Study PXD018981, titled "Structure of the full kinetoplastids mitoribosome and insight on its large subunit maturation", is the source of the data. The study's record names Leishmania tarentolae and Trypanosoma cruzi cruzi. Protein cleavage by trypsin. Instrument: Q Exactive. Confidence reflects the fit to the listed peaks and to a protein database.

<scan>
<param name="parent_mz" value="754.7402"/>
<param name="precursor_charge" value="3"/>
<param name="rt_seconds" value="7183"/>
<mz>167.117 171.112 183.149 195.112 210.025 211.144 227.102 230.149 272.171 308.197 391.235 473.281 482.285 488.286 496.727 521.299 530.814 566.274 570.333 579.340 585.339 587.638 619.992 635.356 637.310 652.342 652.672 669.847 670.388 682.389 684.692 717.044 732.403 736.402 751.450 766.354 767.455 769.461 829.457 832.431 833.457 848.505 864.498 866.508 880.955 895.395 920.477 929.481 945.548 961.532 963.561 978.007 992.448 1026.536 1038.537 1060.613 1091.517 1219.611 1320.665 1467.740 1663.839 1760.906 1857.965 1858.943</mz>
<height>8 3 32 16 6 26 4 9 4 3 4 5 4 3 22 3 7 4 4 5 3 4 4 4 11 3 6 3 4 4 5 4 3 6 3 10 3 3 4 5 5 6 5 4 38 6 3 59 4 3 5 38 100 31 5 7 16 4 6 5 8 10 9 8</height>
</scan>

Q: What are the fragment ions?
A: 167.117 int PP-CO, 183.149 a2+, 195.112 int PP, 211.144 b2+, 227.102 int PE, 230.149 int TK, 272.171 y2+, 308.197 b3+, 391.235 int PPPV, 488.286 int PPPPV, 496.727 y8++, 566.274 y4+, 585.339 int PPPPPV, 635.356 int PPPPVF, 637.310 y5+, 652.342 y17+++, 652.672 y17+++ iso1, 670.388 int PPVFTK, 684.692 y18+++, 717.044 y19+++, 766.354 y6+, 832.431 y14++, 880.955 y15++, 895.395 y7+, 920.477 y16-H2O++, 929.481 y16++, 978.007 y17++, 992.448 y8+, 1026.536 y18++, 1091.517 y9+, 1219.611 y10+, 1320.665 y11+, 1467.740 y12+, 1663.839 y14+, 1760.906 y15+, 1857.965 y16+

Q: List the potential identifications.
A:
- IPPPPPPVFTKVPEEAYMPR	99%